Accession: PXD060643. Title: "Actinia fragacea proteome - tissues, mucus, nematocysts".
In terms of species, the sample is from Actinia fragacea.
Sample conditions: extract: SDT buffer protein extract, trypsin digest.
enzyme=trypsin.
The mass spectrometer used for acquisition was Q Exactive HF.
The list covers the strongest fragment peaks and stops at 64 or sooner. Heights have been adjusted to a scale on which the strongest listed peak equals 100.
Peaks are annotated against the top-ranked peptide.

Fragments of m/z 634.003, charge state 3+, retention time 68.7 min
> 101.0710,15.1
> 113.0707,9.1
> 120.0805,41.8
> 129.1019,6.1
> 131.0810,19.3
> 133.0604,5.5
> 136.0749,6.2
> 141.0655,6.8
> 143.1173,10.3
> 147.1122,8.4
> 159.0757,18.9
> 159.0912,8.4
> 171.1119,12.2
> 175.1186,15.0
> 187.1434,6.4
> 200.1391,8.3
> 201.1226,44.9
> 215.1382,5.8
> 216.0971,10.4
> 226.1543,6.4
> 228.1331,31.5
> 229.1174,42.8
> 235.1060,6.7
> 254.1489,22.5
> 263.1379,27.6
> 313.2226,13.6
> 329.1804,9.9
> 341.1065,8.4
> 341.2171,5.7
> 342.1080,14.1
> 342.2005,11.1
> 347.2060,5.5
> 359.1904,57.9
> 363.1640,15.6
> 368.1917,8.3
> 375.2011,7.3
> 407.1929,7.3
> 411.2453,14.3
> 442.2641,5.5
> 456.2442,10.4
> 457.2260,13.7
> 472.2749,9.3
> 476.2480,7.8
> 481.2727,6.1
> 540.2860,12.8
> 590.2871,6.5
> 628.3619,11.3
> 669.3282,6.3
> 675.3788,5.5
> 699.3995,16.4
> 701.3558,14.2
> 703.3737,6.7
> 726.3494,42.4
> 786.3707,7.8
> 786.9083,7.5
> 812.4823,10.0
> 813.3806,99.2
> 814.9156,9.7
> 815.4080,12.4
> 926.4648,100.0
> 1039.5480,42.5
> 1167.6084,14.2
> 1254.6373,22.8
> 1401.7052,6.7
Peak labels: [(175.1186, "y1 +R"), (411.2453, "y3 +HV"), (540.2860, "y4 +E"), (669.3282, "y5 +E"), (726.3494, "y6 +G"), (813.3806, "y7 +S"), (407.1929, "y7(2+)"), (926.4648, "y8 +L"), (1039.5480, "y9 +I"), (1167.6084, "y10 +Q"), (1254.6373, "y11 +S"), (1401.7052, "y12 +F"), (701.3558, "y12(2+)"), (814.9156, "y15(2+) +GGI"), (159.0757, "b2 +GT"), (329.1804, "b4 +IG"), (141.0655, "b2-H2O"), (254.1489, "b3-H2O"), (368.1917, "b5-H2O"), (481.2727, "b6-H2O"), (131.0810, "a2"), (143.1173, "internal IG-CO"), (171.1119, "internal IG"), (187.1434, "internal TI-CO"), (201.1226, "internal LS"), (215.1382, "internal TI"), (216.0971, "internal SQ"), (228.1331, "internal IGG"), (235.1060, "internal FS"), (341.2171, "internal IGGI"), (363.1640, "internal FSQ"), (375.2011, "internal GGIF"), (442.2641, "internal SQIL"), (476.2480, "internal IFSQ"), (101.0710, "Q immonium"), (120.0805, "F immonium")]
Peptide candidates: {"GTIGGIFSQILSGEEHVR": "99%"}
Modifications: none; Chemical formula: C83H134N24O27; Theoretical neutral mass: 1898.9850 Da; Stretches of unproven order: G1-T2, G5-I6, H16-V17